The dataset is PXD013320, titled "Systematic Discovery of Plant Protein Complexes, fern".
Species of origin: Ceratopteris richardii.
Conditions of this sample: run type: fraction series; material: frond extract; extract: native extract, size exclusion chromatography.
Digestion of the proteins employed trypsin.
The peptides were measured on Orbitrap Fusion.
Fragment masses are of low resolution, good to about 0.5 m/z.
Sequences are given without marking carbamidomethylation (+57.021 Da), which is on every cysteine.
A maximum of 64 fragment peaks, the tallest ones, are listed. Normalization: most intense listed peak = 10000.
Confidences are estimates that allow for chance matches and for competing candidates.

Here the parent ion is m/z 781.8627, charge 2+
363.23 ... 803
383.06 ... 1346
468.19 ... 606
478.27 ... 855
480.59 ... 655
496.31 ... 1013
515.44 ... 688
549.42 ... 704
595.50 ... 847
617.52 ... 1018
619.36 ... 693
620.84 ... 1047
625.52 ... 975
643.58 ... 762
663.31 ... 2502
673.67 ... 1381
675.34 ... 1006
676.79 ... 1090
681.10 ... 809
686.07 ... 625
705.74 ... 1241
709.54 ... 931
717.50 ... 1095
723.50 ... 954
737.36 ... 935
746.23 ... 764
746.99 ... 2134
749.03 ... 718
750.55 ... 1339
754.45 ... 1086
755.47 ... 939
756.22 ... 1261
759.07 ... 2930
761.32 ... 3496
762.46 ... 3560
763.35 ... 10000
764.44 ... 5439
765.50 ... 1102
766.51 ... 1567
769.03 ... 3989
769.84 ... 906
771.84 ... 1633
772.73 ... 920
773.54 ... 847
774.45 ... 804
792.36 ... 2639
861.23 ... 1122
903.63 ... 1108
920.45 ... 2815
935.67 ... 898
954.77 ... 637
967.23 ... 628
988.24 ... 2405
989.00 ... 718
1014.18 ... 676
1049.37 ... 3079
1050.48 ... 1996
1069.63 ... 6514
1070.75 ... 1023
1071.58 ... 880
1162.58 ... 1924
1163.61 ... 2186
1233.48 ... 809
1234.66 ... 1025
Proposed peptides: {"ESLALEQENADDTK": "confident, 99%"}
Modified residues: none
Monoisotopic mass: 1561.7108 Da
Matched intensity: 22%
Bond coverage: 10 of 13
Protein match: Uncharacterized protein (KP509_34G055000, A0A8T2QK62)
Measured neutral mass: 1561.711 Da
Residues whose order the peaks leave open: S2-L3, D12-K14
Peak annotations:
363.23 → y3
478.27 → y4
496.31 → b5-H2O
549.42 → y5
617.52 → y11++
663.31 → y6
717.50 → y13++
754.45 → b7-NH3
792.36 → y7
920.45 → y8
1049.37 → y9
1050.48 → y9 iso1
1162.58 → y10
1233.48 → y11